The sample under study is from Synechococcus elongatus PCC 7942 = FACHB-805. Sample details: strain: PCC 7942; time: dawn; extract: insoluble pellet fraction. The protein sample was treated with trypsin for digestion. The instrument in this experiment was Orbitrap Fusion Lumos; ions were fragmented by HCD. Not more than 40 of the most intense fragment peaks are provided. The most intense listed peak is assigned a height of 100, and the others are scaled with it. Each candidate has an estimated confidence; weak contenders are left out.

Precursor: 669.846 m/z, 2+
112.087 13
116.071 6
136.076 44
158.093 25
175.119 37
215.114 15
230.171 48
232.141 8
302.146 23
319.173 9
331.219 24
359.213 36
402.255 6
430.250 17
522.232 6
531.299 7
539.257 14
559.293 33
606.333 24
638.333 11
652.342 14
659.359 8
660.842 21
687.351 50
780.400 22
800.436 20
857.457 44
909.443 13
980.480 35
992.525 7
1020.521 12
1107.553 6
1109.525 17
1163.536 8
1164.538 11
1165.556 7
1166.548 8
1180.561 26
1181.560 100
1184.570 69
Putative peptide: [TMT6plex]-EAEQLGYSGR [very high]
Modifications: a TMT 6/10/11-plex tag on the N-terminus
Chemical formula: C54[13C]4H92N15[15N]O20
Intensity explained: 68%
Cleavages seen: 9 of 9
Observed mass: 1337.677 Da
Fragment assignments:
- imm. R-NH3, 112.087
- imm. Y, 136.076
- y1-NH3, 158.093
- y1, 175.119
- y2-NH3, 215.114
- tag ion, 230.171
- y2, 232.141
- y3-NH3, 302.146
- y3, 319.173
- a1, 331.219
- b1, 359.213
- a2, 402.255
- b2, 430.250
- y5-NH3, 522.232
- a3, 531.299
- y5, 539.257
- b3, 559.293
- y6, 652.342
- a4, 659.359
- p-H2O++, 660.842
- b4, 687.351
- y7, 780.400
- b5, 800.436
- b6, 857.457
- y8, 909.443
- y9, 980.480
- a7, 992.525
- b7, 1020.521
- b8, 1107.553